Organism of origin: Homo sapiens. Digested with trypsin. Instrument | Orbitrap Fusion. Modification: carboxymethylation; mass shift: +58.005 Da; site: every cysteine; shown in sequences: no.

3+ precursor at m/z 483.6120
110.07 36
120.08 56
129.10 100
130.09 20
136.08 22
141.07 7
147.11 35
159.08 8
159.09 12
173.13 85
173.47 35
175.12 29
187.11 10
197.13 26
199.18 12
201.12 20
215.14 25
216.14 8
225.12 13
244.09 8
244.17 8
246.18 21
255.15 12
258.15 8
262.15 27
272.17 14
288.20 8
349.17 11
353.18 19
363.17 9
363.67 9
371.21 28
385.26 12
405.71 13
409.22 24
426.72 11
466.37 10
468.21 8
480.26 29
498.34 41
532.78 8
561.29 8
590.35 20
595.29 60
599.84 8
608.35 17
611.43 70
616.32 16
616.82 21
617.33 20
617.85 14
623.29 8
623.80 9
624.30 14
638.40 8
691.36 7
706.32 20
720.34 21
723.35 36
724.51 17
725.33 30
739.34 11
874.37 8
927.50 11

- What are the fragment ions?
  y(1) +R at 175.12; y(2) +P at 272.17; y(3) +I at 385.26; y(4) +I at 498.34; y(5) +I at 611.43; y(6) +I at 724.51; b(2) +SK at 216.14; b(6) at 725.33; b(6)++ at 363.17; b(9)++ +III at 532.78; y(2)-NH3 at 255.15; y(10)-H2O++ at 608.35; Imm-H at 110.07

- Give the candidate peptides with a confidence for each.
  SKEQDHIIIIPR
Match confidence: confident

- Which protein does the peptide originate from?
  Gamma-adducin (ADD3, Q9UEY8), residues 166 to 177.

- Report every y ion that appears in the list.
  y1, y2, y3, y4, y5 and y6.